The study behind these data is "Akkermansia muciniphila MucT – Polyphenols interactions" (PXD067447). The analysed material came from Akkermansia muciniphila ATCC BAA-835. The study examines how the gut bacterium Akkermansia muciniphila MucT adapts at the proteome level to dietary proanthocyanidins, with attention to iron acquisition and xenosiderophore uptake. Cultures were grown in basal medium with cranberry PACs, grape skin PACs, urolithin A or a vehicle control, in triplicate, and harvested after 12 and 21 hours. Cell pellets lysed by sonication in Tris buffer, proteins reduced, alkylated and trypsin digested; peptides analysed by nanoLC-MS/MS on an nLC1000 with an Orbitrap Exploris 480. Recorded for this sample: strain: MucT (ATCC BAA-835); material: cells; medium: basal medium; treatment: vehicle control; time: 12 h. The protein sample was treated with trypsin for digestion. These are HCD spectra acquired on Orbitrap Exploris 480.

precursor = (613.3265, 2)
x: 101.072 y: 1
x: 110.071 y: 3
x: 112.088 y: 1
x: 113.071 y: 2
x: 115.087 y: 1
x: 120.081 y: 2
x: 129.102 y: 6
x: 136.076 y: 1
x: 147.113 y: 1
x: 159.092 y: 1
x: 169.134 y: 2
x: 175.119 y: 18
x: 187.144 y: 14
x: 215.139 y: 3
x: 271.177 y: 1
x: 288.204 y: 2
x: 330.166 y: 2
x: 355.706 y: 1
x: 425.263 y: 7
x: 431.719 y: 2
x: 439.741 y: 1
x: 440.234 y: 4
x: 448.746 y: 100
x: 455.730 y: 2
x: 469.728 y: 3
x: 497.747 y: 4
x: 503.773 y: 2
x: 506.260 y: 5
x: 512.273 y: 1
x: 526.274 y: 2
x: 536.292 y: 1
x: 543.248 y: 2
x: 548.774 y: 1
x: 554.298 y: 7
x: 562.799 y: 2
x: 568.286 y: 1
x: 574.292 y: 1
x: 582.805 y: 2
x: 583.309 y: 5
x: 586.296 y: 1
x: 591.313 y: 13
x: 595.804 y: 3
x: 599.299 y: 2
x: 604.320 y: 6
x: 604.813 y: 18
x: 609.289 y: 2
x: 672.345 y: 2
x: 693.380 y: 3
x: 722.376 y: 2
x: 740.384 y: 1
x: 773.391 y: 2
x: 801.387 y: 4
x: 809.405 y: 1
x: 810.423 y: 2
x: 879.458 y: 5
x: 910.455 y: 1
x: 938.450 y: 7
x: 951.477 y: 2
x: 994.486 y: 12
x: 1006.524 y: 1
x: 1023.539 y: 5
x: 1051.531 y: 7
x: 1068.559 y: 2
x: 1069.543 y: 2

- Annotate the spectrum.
  175.119,y1+
288.204,y2+
425.263,y3+
554.298,y4+
355.706,y5++
448.746,y6++
506.260,y7++
562.799,y8++
215.139,b2+
330.166,b3+
672.345,b5+
801.387,b6+
938.450,b7+
469.728,b7++
1051.531,b8+
526.274,b8++
271.177,y2-NH3+
536.292,y4-H2O+
693.380,y5-NH3+
879.458,y6-NH3+
439.741,y6-H2O++
440.234,y6-NH3++
994.486,y7-NH3+
497.747,y7-NH3++
187.144,a2+
773.391,a6+
910.455,a7+
1023.539,a8+
604.320,prec-H2O++
604.813,prec-NH3++
609.289,int(WREH)
110.071,imm H
112.088,imm R-NH3
159.092,imm W

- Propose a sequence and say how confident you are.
  TLDWREHIR [near certain, 99%]

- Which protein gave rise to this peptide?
  DNA topoisomerase (ATP-hydrolyzing) (Amuc_1194, B2URD4), residues 10 to 18.

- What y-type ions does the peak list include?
  y1, y2, y3, y4, y5, y6, y7 and y8.

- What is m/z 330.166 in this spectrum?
  For m/z 330.166, the assignment is b3+: the first 3 residues (TLD), charge 1+.

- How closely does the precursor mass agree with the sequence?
  Referenced to the computed m/z of 613.3255, the error is +1.7 ppm.